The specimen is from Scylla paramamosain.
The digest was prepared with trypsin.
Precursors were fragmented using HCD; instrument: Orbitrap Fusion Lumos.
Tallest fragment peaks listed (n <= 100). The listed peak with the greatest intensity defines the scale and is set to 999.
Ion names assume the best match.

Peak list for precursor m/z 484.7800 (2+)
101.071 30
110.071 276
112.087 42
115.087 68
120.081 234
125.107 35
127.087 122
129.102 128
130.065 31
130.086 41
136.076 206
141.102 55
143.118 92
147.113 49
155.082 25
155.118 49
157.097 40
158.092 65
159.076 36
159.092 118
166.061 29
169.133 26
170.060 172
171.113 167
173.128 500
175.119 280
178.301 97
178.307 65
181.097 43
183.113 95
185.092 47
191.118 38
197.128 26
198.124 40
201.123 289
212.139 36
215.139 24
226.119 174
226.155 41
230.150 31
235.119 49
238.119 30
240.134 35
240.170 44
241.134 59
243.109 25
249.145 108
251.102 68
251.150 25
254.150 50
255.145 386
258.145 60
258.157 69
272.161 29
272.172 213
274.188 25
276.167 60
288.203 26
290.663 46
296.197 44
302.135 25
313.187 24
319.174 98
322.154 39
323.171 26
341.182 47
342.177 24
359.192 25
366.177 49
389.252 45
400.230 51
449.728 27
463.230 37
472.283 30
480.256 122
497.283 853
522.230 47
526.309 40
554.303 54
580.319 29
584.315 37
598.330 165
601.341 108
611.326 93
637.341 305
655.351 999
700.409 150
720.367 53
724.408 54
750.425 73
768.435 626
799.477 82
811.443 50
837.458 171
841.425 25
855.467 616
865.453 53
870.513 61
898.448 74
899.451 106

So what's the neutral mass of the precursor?
967.545 Da, calculated as (m/z − 1.00728) × 2.

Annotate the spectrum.
175.119 [y(1)]; 272.172 [y(2)]; 400.230 [y(3)]; 497.283 [y(4)]; 249.145 [y(4)^2]; 598.330 [y(5)]; 655.351 [y(6)]; 768.435 [y(7)]; 855.467 [y(8)]; 201.123 [b(2)]; 158.092 [y(1)-NH3]; 255.145 [y(2)-NH3]; 480.256 [y(4)-NH3]; 580.319 [y(5)-H2O]; 290.663 [y(5)-H2O^2]; 637.341 [y(6)-H2O]; 319.174 [y(6)-H2O^2]; 750.425 [y(7)-H2O]; 837.458 [y(8)-H2O]; 183.113 [b(2)-H2O]; 296.197 [b(3)-H2O]; 173.128 [a(2)]; 143.118 [internal LG-CO]; 159.076 [internal GT]; 171.113 [internal LG]; 198.124 [internal PQ-CO]; 226.119 [internal PQ]; 240.134 [internal SLG-H2O]; 254.150 [internal LGT-H2O]; 258.145 [internal SLG]; 272.161 [internal LGT]; 323.171 [internal PQP]; 359.192 [internal SLGT]; 101.071 [immonium Q]; 112.087 [immonium R-NH3]

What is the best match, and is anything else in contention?
LSLGTPQPR - 99%

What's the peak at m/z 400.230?
m/z 400.230 is identified as y(3), representing the last 3 residues (QPR), charge 1+.

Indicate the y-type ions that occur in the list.
y1, y2, y3, y4, y5, y6, y7 and y8.